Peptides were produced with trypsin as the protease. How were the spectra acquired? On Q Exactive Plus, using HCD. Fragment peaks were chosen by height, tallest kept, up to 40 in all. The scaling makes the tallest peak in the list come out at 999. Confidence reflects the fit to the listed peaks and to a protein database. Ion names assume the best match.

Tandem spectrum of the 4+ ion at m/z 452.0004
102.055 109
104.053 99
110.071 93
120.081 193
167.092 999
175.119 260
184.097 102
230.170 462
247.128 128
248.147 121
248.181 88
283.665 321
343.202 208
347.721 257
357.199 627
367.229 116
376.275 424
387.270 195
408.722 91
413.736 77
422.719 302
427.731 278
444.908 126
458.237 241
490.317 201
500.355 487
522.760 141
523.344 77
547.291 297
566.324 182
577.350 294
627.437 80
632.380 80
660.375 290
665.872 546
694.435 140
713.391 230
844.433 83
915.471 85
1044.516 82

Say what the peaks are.
102.055 immonium E, 104.053 immonium M, 110.071 immonium H, 120.081 immonium F, 230.170 cleaved tag, 248.147 b2++, 283.665 b3++, 357.199 b4++, 367.229 b1, 376.275 y1, 422.719 b5++, 458.237 b6++, 490.317 y2, 522.760 b7++, 566.324 b3, 577.350 y3, 713.391 b4, 844.433 b5, 915.471 b6, 1044.516 b7

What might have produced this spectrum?
(+229.16)-HQAFMAELASNK(+229.16) (99%)

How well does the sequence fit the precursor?
Computed m/z 452.0000, giving +1.0 ppm error.

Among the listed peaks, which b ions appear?
b1, b2, b3, b4, b5, b6 and b7.

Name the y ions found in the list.
y1, y2 and y3.